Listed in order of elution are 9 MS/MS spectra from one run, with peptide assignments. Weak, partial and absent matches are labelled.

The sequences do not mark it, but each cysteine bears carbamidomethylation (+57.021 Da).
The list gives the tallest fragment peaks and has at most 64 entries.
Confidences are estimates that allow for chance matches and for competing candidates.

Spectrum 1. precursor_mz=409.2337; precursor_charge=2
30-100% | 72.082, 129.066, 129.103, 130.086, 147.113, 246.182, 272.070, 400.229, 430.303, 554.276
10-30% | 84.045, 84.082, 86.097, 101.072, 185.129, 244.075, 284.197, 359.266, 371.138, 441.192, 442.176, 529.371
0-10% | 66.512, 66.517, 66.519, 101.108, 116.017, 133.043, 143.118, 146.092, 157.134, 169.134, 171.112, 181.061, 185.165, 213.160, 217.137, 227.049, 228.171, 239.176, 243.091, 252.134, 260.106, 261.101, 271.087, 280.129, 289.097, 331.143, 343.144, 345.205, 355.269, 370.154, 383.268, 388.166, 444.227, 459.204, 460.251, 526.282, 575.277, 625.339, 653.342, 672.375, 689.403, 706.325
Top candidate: QCVALVK, 0.99
Fragment assignments: 147.11 (y1 +K) | 246.18 (y2 +V) | 359.27 (y3 +L) | 430.30 (y4 +A) | 529.37 (y5 +V) | 689.40 (y6 +C) | 345.21 (y6^2+) | 289.10 (b2 +QC) | 388.17 (b3 +V) | 459.20 (b4 +A) | 129.10 (y1-H2O) | 130.09 (y1-NH3) | 228.17 (y2-H2O) | 672.38 (y6-NH3) | 271.09 (b2-H2O) | 272.07 (b2-NH3) | 370.15 (b3-H2O) | 371.14 (b3-NH3) | 441.19 (b4-H2O) | 442.18 (b4-NH3) | 554.28 (b5-H2O) | 653.34 (b6-H2O) | 101.07 (a1) | 261.10 (a2) | 400.23 (prec-H2O^2+) | 143.12 (internal-VA-CO) | 157.13 (internal-AL-CO) | 171.11 (internal-VA) | 185.13 (internal-AL) | 185.17 (internal-LV-CO) | 213.16 (internal-LV) | 260.11 (internal-CV) | 284.20 (internal-VAL) | 331.14 (internal-CVA) | 383.27 (internal-VALV) | 444.23 (internal-CVAL) | 72.08 (imm. V) | 84.05 (imm. Q-NH3) | 84.08 (imm. K-NH3) | 86.10 (imm. L/I) | 101.11 (imm. K) | 133.04 (imm. C(cam))

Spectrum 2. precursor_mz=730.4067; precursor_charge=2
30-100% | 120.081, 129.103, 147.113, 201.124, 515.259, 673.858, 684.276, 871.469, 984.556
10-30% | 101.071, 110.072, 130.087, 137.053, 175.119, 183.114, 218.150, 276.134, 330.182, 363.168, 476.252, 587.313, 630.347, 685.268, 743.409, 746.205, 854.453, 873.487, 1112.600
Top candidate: ISFQIQRPQGSAK, 0.99
Fragment assignments: 147.11 (y1 +K) | 218.15 (y2 +A) | 587.31 (y6) | 743.41 (y7 +R) | 871.47 (y8 +Q) | 984.56 (y9 +I) | 1112.60 (y10 +Q) | 630.35 (y11^2+ +F) | 673.86 (y12^2+ +S) | 201.12 (b2 +IS) | 476.25 (b4 +FQ) | 873.49 (b7 +IQR) | 129.10 (y1-H2O) | 130.09 (y1-NH3) | 854.45 (y8-NH3) | 183.11 (b2-H2O) | 330.18 (b3-H2O) | 276.13 (internal-FQ) | 363.17 (internal-SFQ) | 101.07 (imm. Q) | 120.08 (imm. F)

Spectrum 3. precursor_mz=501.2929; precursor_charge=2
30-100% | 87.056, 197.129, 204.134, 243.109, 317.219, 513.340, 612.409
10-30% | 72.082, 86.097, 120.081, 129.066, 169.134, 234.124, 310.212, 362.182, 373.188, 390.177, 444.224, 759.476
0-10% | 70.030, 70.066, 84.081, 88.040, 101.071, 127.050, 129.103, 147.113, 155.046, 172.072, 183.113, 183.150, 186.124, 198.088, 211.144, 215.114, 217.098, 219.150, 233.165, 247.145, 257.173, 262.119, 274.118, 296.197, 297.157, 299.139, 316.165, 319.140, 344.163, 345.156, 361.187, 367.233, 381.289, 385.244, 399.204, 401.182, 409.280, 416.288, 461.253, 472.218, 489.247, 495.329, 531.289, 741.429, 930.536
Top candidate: AGNFVPVIGK, 0.99
Fragment assignments: 147.11 (y1 +K) | 204.13 (y2 +G) | 317.22 (y3 +I) | 416.29 (y4 +V) | 513.34 (y5 +P) | 257.17 (y5^2+) | 612.41 (y6 +V) | 759.48 (y7 +F) | 930.54 (y9 +GN) | 129.07 (b2 +AG) | 243.11 (b3 +N) | 390.18 (b4 +F) | 489.25 (b5 +V) | 129.10 (y1-H2O) | 186.12 (y2-H2O) | 472.22 (b5-NH3) | 101.07 (a2) | 215.11 (a3) | 362.18 (a4) | 461.25 (a5) | 169.13 (internal-VP-CO) | 172.07 (internal-GN) | 197.13 (internal-VP) | 219.15 (internal-FV-CO) | 234.12 (internal-NF-CO) | 247.15 (internal-FV) | 262.12 (internal-NF) | 296.20 (internal-VPV) | 310.21 (internal-PVI) | 319.14 (internal-GNF) | 361.19 (internal-NFV) | 367.23 (internal-PVIG) | 409.28 (internal-VPVI) | 70.07 (imm. P) | 72.08 (imm. V) | 84.08 (imm. K-NH3) | 86.10 (imm. L/I) | 87.06 (imm. N) | 120.08 (imm. F)

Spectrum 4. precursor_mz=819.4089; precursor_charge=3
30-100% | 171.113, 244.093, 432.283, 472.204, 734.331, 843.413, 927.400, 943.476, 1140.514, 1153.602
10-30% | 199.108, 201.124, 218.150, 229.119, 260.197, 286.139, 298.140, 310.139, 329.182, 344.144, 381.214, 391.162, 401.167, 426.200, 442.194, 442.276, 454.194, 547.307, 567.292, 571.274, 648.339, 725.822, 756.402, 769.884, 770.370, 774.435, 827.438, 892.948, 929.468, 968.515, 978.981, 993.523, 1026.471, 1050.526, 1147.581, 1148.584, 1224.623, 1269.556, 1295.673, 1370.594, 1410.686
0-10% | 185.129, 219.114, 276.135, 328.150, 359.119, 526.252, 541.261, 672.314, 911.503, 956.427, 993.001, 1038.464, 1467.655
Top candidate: AGDLDVTVFQDAAGQGHGAVDTALK, 0.99
Fragment assignments: 260.20 (y2 +LK) | 432.28 (y4 +TA) | 547.31 (y5 +D) | 774.44 (y8 +GAV) | 911.50 (y9 +H) | 968.52 (y10 +G) | 1153.60 (y12 +GQ) | 1224.62 (y13 +A) | 1295.67 (y14 +A) | 648.34 (y14^2+) | 1410.69 (y15 +D) | 769.88 (y16^2+ +Q) | 843.41 (y17^2+ +F) | 892.95 (y18^2+ +V) | 943.48 (y19^2+ +T) | 993.00 (y20^2+ +V) | 1050.53 (y21^2+ +D) | 244.09 (b3 +AGD) | 472.20 (b5 +LD) | 571.27 (b6 +V) | 672.31 (b7 +T) | 454.19 (b5-H2O) | 185.13 (internal-AL) | 201.12 (internal-VT) | 229.12 (internal-DL) | 276.14 (internal-FQ) | 286.14 (internal-GDL) | 344.14 (internal-DLD) | 391.16 (internal-FQD) | 401.17 (internal-GDLD)
Probably mixed in: GLPTENVMNDWYAK, charge 2, m/z 819.38; its peaks: 171.11 (b2) | 218.15 (y2) | 381.21 (y3) | 567.29 (y4) | 927.40 (y7) | 1026.47 (y8) | 1140.51 (y9) | 1269.56 (y10) | 1467.66 (y12)

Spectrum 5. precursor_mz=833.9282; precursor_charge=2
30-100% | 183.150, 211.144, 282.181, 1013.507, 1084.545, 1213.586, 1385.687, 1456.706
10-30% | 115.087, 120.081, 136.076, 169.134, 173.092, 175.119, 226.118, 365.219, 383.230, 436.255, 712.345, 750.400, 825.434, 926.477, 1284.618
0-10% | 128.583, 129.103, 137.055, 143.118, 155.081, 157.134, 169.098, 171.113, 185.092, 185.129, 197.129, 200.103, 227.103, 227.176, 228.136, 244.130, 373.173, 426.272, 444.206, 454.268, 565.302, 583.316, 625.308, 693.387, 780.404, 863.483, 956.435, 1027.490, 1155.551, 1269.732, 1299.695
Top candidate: PIATAEASTLSTAMFR, 0.90
Fragment assignments: 175.12 (y1 +R) | 625.31 (y5) | 712.35 (y6 +S) | 825.43 (y7 +L) | 926.48 (y8 +T) | 1013.51 (y9 +S) | 1084.55 (y10 +A) | 1213.59 (y11 +E) | 1284.62 (y12 +A) | 1385.69 (y13 +T) | 1456.71 (y14 +A) | 211.14 (b2 +PI) | 282.18 (b3 +A) | 383.23 (b4 +T) | 454.27 (b5 +A) | 583.32 (b6 +E) | 365.22 (b4-H2O) | 436.26 (b5-H2O) | 565.30 (b6-H2O) | 183.15 (a2) | 426.27 (a5) | 155.08 (internal-AT-H2O) | 157.13 (internal-IA-CO) | 173.09 (internal-AT) | 185.13 (internal-IA) | 226.12 (internal-ATA-H2O) | 244.13 (internal-ATA) | 373.17 (internal-ATAE) | 120.08 (imm. F)

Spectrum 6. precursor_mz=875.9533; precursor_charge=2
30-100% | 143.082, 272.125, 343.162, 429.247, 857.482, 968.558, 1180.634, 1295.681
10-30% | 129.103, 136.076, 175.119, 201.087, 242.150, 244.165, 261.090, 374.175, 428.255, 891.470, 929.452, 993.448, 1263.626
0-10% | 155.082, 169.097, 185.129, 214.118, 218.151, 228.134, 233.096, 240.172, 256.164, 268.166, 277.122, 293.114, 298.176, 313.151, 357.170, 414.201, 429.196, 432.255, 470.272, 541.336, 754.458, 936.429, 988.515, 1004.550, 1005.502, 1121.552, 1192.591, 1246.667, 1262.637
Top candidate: AAEALDPDPAELAAAVAR, 0.90
Fragment assignments: 175.12 (y1 +R) | 968.56 (y10) | 1180.63 (y12 +PD) | 143.08 (b2 +AA) | 272.13 (b3 +E) | 343.16 (b4 +A) | 470.27 (y5-NH3) | 214.12 (internal-AAA) | 242.15 (internal-AAV) | 256.16 (internal-LAA) | 429.20 (internal-EALD)

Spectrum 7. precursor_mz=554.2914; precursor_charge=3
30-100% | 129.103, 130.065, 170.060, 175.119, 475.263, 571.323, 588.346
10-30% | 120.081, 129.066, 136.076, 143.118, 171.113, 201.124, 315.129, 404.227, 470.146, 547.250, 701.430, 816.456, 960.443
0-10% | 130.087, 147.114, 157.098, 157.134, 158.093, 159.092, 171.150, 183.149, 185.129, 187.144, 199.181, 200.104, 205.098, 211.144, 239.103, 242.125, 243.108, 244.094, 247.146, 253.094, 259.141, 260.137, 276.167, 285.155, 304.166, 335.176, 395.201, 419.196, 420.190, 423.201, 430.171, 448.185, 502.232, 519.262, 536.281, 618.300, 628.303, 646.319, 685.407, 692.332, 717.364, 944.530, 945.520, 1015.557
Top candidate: AGDGFVVAGADILAQTR, 0.99
Fragment assignments: 175.12 (y1 +R) | 276.17 (y2 +T) | 404.23 (y3 +Q) | 475.26 (y4 +A) | 588.35 (y5 +L) | 701.43 (y6 +I) | 816.46 (y7 +D) | 944.53 (y9 +GA) | 1015.56 (y10 +A) | 129.07 (b2 +AG) | 244.09 (b3 +D) | 448.19 (b5 +GF) | 547.25 (b6 +V) | 646.32 (b7 +V) | 717.36 (b8 +A) | 960.44 (b11 +GAD) | 158.09 (y1-NH3) | 259.14 (y2-NH3) | 571.32 (y5-NH3) | 430.17 (b5-H2O) | 628.30 (b7-H2O) | 420.19 (a5) | 143.12 (internal-VA-CO) | 157.13 (internal-LA-CO) | 171.11 (internal-VA) | 185.13 (internal-LA) | 200.10 (internal-AQ) | 205.10 (internal-GF) | 247.15 (internal-FV) | 304.17 (internal-GFV) | 315.13 (internal-AGAD) | 419.20 (internal-DGFV) | 120.08 (imm. F)

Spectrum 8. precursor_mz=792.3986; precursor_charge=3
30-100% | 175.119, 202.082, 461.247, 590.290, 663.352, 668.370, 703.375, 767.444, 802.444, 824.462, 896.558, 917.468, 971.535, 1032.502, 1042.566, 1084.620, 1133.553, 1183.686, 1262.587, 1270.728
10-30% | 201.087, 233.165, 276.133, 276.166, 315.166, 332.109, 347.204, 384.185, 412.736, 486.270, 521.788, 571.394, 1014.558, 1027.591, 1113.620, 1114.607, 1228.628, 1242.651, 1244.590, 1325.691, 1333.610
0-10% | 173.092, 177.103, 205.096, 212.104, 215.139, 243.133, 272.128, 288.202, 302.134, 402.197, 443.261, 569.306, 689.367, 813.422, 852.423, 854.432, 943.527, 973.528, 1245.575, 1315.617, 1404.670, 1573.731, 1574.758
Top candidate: DRPSLVVGFAAETDDVLENATR, 0.99
Fragment assignments: 175.12 (y1 +R) | 276.17 (y2 +T) | 347.20 (y3 +A) | 461.25 (y4 +N) | 590.29 (y5 +E) | 703.38 (y6 +L) | 802.44 (y7 +V) | 917.47 (y8 +D) | 1032.50 (y9 +D) | 1133.55 (y10 +T) | 1262.59 (y11 +E) | 1333.61 (y12 +A) | 1404.67 (y13 +A) | 569.31 (b5) | 668.37 (b6 +V) | 767.44 (b7 +V) | 824.46 (b8 +G) | 412.74 (b8^2+) | 971.54 (b9 +F) | 486.27 (b9^2+) | 1042.57 (b10 +A) | 521.79 (b10^2+) | 1113.62 (b11 +A) | 1242.65 (b12 +E) | 1244.59 (y11-H2O) | 1245.58 (y11-NH3) | 1315.62 (y12-H2O) | 1325.69 (b13-H2O) | 663.35 (b13-H2O^2+) | 173.09 (internal-AT) | 177.10 (internal-GF-CO) | 201.09 (internal-AE) | 205.10 (internal-GF) | 215.14 (internal-LE-CO) | 243.13 (internal-LE) | 276.13 (internal-GFA) | 302.13 (internal-AET) | 332.11 (internal-TDD)

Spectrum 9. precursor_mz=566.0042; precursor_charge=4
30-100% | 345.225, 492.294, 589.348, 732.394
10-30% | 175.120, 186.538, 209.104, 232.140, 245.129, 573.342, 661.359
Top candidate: ERGYTFCVIEHDM(ox)DFIGR, 0.60
Fragment assignments: 175.12 (y1 +R) | 232.14 (y2 +G) | 345.23 (y3 +I) | 492.29 (y4 +F)

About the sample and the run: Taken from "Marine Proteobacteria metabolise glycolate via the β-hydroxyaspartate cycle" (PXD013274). Sample species: Paracoccus denitrificans PD1222. Sample details: strain: PD1222; material: cells; time: mid-exponential phase; extract: SDS lysate, tryptic peptides (SP3). Enzyme: trypsin. Tandem mass spectra were obtained on Q Exactive.